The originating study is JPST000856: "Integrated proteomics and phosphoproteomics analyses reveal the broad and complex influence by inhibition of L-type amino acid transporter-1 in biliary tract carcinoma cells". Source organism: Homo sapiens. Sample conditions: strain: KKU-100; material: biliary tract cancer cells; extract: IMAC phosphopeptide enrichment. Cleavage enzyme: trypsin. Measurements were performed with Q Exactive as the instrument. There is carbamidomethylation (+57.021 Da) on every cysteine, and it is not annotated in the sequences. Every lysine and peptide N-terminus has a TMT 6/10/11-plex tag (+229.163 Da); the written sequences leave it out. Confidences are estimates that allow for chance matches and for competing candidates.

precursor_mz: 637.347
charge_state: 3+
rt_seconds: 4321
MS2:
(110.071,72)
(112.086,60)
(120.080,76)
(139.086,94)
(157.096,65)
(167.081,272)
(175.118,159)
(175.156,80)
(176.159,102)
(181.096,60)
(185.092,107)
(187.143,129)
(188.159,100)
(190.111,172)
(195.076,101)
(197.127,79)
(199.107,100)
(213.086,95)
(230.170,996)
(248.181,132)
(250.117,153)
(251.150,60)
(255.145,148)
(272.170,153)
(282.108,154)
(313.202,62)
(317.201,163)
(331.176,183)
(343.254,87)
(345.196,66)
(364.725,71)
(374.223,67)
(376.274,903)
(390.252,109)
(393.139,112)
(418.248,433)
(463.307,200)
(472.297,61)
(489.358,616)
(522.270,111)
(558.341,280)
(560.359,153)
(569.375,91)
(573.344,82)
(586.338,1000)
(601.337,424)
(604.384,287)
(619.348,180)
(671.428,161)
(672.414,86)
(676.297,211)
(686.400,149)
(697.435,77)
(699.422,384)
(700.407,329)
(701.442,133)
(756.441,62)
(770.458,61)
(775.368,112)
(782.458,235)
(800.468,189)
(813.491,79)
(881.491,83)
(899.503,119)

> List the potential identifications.
1) STPAITLES(ph)PDIK [99%]

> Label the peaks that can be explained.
{"230.170": "tag ion", "317.201": "b1", "376.274": "y1", "390.252": "a2", "418.248": "b2", "489.358": "y2", "558.341": "a4", "586.338": "b4", "604.384": "y3", "671.428": "a5", "699.422": "b5", "701.442": "y4", "770.458": "y5-H3PO4", "782.458": "b6-H2O", "800.468": "b6", "899.503": "y6-H3PO4"}

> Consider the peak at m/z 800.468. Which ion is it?
Ion: b6. m/z: 800.468. Corresponds to the first 6 residues (STPAIT), charge 1+.